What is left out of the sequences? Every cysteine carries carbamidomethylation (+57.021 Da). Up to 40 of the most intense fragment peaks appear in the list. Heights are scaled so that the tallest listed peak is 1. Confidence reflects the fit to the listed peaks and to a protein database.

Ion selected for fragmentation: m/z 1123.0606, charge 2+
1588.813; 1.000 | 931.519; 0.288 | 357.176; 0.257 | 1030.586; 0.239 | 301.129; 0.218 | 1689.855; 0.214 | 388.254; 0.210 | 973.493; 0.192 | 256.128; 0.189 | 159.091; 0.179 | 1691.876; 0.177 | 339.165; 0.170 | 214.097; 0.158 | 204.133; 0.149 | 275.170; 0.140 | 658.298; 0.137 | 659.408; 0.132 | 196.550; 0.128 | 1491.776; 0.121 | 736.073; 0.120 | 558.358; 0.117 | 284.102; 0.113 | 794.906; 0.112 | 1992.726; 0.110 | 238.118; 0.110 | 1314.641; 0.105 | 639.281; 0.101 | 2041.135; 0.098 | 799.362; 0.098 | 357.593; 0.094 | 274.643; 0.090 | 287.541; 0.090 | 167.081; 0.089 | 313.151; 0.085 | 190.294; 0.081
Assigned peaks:
| m/z | ion |
|---|---|
| 159.09 | immonium W |
| 204.13 | y2 |
| 238.12 | PSA-H2O internal |
| 256.13 | PSA internal |
| 275.17 | y3 |
| 284.10 | b2-NH3 |
| 301.13 | b2 |
| 357.18 | PSAT internal |
| 388.25 | y4 |
| 558.36 | y6 |
| 639.28 | b6-H2O |
| 659.41 | y7 |
| 794.91 | y17++ |
| 931.52 | y10 |
| 1030.59 | y11 |
| 1491.78 | y16 |
| 1588.81 | y17 |
| 1689.86 | y18 |
Proposed sequence: WNPSATPSSTGEVGSQTGIIAGK
Probability: 0.99
Modifications: none; Monoisotopic mass: 2244.1022 Da; Share of listed intensity explained: 66%; Bond coverage: 11 of 22; Precursor neutral mass: 2244.107 Da; Stretches of unproven order: W1-N2, P3-A5, S8-E12, G14-Q16, G18-I19, G22-K23

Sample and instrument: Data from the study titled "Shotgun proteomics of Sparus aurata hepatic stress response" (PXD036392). Sampled organism(s): Sparus aurata. Sample conditions: material: liver; trial: hypoxia; time: 48 h. Protease used: trypsin. Acquired on Q Exactive.